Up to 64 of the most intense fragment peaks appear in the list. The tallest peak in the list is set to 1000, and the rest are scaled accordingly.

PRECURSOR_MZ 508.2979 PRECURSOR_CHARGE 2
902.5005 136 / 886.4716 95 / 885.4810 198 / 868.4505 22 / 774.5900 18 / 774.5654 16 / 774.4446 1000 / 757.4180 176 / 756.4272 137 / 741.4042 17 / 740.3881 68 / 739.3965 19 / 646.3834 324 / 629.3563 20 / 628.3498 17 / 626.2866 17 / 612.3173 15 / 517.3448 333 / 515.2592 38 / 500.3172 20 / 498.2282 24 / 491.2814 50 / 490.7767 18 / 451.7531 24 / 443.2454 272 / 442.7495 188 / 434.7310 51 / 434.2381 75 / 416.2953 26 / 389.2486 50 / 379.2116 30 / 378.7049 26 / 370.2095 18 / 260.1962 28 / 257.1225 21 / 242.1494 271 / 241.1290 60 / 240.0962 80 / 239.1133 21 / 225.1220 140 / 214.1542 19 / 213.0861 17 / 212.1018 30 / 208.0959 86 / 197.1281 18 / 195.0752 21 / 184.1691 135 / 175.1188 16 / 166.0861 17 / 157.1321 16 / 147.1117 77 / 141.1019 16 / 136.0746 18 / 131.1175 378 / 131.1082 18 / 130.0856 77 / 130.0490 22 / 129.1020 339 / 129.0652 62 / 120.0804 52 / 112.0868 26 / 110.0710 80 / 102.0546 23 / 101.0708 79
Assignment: IQQETRLK
Assignment confidence: confident, 99%
Calculated mass: 1014.5822 Da; Precursor error: -0.9 ppm; Explained intensity: 70%; Protein's organism: Bacillus subtilis; Order not fixed by the main ion series: none
Identified fragments: y6 (774.4446), y1-H2O (129.1020), y4 (517.3448), y5 (646.3834), y7-NH3++ (443.2454), b2 (242.1494), y7-NH3 (885.4810), y7-H2O++ (442.7495), y6-NH3 (757.4180), b2-NH3 (225.1220), y6-H2O (756.4272), y7 (902.5005), immonium Q (101.0708), y1 (147.1117), y1-NH3 (130.0856), internal-QETR (515.2592), y6-NH3++ (379.2116), y2 (260.1962), y3 (416.2953), b6++ (378.7049), immonium R-NH3 (112.0868), y7++ (451.7531), immonium E (102.0546), internal-QQ (257.1225), y4-NH3 (500.3172), y5-NH3 (629.3563), a2 (214.1542), b3 (370.2095)

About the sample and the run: Organism: Bacillus subtilis subsp. subtilis str. 168. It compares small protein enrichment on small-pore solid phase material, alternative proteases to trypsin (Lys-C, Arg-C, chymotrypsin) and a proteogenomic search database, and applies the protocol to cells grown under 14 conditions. The sample: strain: 168 trp+; material: cells (intracellular proteins); extract: Lys-C digest; method: Q Exactive, HCD. Peptides were generated by digestion with trypsin. The peptide ions were fragmented by HCD.